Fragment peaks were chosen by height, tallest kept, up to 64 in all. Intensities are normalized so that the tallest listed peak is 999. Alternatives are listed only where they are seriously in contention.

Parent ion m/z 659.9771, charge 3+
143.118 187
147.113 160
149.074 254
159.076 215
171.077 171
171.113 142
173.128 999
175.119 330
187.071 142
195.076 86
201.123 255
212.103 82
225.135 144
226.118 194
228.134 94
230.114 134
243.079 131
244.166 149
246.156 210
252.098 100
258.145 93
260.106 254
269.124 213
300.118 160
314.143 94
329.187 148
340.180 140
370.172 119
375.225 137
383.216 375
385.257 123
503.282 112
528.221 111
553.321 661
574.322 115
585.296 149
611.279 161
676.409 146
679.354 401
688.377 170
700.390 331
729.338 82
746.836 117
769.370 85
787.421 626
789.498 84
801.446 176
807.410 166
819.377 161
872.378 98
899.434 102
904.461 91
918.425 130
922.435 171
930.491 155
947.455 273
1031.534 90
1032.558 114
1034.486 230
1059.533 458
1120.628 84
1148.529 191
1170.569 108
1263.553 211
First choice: TVQ(+0.98)RTQDNSC(+57.02)SFGLHAR
Match probability: 0.70
Next best: TVQR(+0.98)TQDNSC(+57.02)SFGLHAR 0.10; TVQRTQDNSC(+57.02)SFGLHAR at M+1 0.10; TVQRTQ(+0.98)DNSC(+57.02)SFGLHAR 0.05
Observed mass: 1976.909 Da
Marked peaks (top candidate): 173.128 [a2]; 175.119 [y1]; 201.123 [b2]; 246.156 [y2]; 383.216 [y3]; 553.321 [y5]; 700.390 [y6]; 746.836 [y13++]; 787.421 [y7]; 947.455 [y8]; 1034.486 [y9]; 1148.529 [y10]; 1263.553 [y11]

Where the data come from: The sample material stems from Homo sapiens. Conditions of this sample: material: colon mucosa biopsy (sigmoid); clinical group: healthy control; method: nanoLC C18, Q Exactive Plus, positive DDA, label-free. Protease: trypsin. Fragmentation type: HCD.